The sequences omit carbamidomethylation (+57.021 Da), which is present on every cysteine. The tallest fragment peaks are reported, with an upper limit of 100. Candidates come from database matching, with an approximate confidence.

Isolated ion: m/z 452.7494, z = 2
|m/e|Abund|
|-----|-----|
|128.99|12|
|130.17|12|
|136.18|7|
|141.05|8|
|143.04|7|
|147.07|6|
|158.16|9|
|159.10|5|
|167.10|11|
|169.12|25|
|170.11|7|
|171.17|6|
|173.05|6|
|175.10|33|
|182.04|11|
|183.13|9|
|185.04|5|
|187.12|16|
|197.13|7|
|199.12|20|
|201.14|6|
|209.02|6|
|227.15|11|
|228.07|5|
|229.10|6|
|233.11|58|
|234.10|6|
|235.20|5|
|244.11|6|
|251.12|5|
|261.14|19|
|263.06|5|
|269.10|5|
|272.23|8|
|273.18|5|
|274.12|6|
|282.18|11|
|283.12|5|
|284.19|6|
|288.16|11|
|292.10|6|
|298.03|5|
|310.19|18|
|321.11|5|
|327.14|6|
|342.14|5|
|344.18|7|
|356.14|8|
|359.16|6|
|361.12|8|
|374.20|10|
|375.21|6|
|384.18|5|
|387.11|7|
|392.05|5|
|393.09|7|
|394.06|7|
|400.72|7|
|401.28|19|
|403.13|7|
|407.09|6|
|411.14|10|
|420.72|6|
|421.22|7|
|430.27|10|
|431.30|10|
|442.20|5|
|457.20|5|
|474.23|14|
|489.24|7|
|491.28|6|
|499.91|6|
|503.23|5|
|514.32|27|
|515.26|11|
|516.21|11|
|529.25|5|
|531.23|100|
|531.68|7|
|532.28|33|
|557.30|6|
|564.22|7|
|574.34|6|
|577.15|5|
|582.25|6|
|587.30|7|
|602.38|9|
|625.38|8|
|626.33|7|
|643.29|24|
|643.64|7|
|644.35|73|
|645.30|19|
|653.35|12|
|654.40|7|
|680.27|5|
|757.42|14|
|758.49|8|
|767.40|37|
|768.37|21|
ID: M[Oxidation]LIGLGER
Est. probability: 0.98
Not ruled out: none found
Mods: oxidation on M1 | Elemental formula: C38H69N11O12S | Monoisotopic mass: 903.4848 Da | Mass error: -0.6 ppm | Matched intensity: 33% | Bond coverage: 6 of 7 | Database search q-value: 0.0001 | Organism: Trichodesmium erythraeum | Observed mass: 903.484 Da | Residues whose order the peaks leave open: G6-E7
Fragment annotation: 175.10 y1 +R | 361.12 y3 +GE | 474.23 y4 +L | 531.23 y5 +G | 644.35 y6 +I | 757.42 y7 +L | 261.14 b2 +M[Oxidation]L | 374.20 b3 +I | 431.30 b4 +G | 457.20 y4-NH3 | 356.14 b3-H2O | 233.11 a2 | 645.30 y6 M+1 | 758.49 y7 M+1

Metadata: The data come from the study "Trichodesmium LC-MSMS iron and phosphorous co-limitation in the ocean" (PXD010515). Species: Trichodesmium erythraeum IMS101. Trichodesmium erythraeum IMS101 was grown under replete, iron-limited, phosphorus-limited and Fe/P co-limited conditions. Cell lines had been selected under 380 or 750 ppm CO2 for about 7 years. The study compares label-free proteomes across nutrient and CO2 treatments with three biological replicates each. Recorded for this sample: strain: IMS101. Proteins were proteolysed with trypsin. These spectra were measured on Orbitrap Fusion. Fragment tolerance: 0.5 m/z.